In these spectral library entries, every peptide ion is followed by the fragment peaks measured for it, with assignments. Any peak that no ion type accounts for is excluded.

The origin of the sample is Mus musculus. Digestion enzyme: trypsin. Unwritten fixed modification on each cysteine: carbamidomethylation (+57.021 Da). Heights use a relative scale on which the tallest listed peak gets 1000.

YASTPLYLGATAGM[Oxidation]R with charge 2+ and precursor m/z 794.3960
136.076/945 = imm Y; 175.119/185 = y1; 183.149/282 = int PL-CO; 207.113/526 = a2; 211.144/344 = int PL; 235.107/680 = b2; 304.129/304 = b3-H2O; 322.140/155 = b3
374.207/297 = int PLY; 405.175/238 = b4-H2O; 583.304/215 = y11++; 615.320/514 = y7-CH4SO; 622.295/98 = y6; 679.318/661 = y7; 728.404/415 = y8-CH4SO; 792.402/435 = y8
891.469/313 = b8-H2O; 955.466/389 = y9; 1004.553/120 = y10-CH4SO; 1068.550/92 = y10; 1101.604/1000 = y11-CH4SO; 1165.603/667 = y11
Estimated confidence: secure

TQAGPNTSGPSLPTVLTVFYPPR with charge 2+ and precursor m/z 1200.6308
120.081/44 = imm F; 175.119/114 = y1; 212.103/117 = b2-H2O; 230.113/109 = b2; 269.125/67 = int GPN; 295.141/66 = int PNT-H2O; 301.151/52 = b3; 313.150/96 = int PNT
340.159/68 = b4-H2O; 369.224/599 = y3; 370.171/66 = int GPNT; 532.288/173 = y4; 552.242/71 = b6-NH3; 670.317/45 = b7; 679.357/227 = y5; 879.473/150 = y7
992.556/182 = y8; 1022.046/45 = y19++; 1022.550/67 = y19++ 13C; 1093.526/49 = b12-H2O; 1094.517/50 = b12-NH3; 1289.725/1000 = y11; 1402.816/98 = y12; 1586.897/292 = y14
1643.914/359 = y15; 1730.951/221 = y16; 1832.008/66 = y17
Estimated confidence: secure

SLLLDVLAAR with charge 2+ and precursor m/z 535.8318
157.133/20 = int LA-CO; 158.092/32 = y1-NH3; 173.128/1000 = a2; 175.119/146 = y1; 185.127/19 = int LA; 199.180/312 = int LL-CO; 201.123/814 = b2; 227.175/125 = int LL
246.155/54 = y2; 296.196/34 = b3-H2O; 300.164/38 = y3-NH3; 314.207/275 = b3; 317.194/118 = y3; 328.186/58 = int LDV; 342.202/93 = int LLD; 399.225/22 = int DVLA
430.278/191 = y4; 512.313/34 = y5-NH3; 529.345/411 = y5; 627.351/28 = y6-NH3; 644.372/914 = y6; 757.456/881 = y7; 870.540/654 = y8
Estimated confidence: secure

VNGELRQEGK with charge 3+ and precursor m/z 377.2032
102.055/213 = imm E; 129.102/1000 = y1-H2O; 130.086/387 = y1-NH3; 147.113/470 = y1; 186.124/121 = a2; 204.134/288 = y2; 365.712/119 = y6++; 458.746/305 = y8++
507.254/312 = y9-NH3++; 515.767/333 = y9++; 730.416/87 = y6
Estimated confidence: secure